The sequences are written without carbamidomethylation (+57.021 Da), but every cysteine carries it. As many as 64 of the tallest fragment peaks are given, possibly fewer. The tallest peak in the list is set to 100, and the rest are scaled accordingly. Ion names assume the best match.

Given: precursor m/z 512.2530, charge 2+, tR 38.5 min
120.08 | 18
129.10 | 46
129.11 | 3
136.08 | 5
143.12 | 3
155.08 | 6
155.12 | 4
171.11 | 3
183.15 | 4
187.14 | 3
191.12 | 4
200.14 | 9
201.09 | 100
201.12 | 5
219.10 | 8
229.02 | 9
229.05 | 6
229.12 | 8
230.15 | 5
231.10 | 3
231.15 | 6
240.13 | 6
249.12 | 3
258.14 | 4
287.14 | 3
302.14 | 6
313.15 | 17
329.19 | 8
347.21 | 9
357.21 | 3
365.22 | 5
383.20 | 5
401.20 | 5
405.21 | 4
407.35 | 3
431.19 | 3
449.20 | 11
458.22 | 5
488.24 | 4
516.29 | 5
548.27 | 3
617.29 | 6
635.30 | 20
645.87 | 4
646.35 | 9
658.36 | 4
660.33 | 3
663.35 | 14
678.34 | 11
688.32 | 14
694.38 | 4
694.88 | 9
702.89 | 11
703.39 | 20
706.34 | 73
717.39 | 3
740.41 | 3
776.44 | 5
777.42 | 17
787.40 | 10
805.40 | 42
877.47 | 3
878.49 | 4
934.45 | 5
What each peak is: imm(F) 120.08 | internal AV-CO 143.12 | internal AV 171.11 | y_2-H2O 201.09 | internal VE-CO 201.12 | y_2 219.10 | internal VE 229.12 | a_2 230.15 | internal TE 231.10 | b_2-H2O 240.13 | internal FT 249.12 | b_2 258.14 | internal TEA 302.14 | internal TEAV 401.20 | b_3 405.21 | internal FTEA 449.20 | b_5-H2O 617.29 | b_5 635.30 | a_6 678.34 | b_6-H2O 688.32 | b_6 706.34 | a_7 777.42 | b_7-H2O 787.40 | b_7 805.40 | b_8 934.45
Leading candidate: KEFTEAVEA
Confidence: 99%
Mods: none; Theoretical neutral mass: 1022.4920 Da; Mass error: -0.6 ppm; Intensity explained: 59%; Precursor neutral mass: 1022.491 Da; Residues whose order the peaks leave open: K1-E2, T4-E5

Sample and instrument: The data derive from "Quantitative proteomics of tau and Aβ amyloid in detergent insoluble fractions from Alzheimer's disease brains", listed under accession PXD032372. Species sampled: Homo sapiens. Proteins were subjected to digestion with Lys-N. Mass spectrometer Orbitrap Eclipse, fragmentation HCD.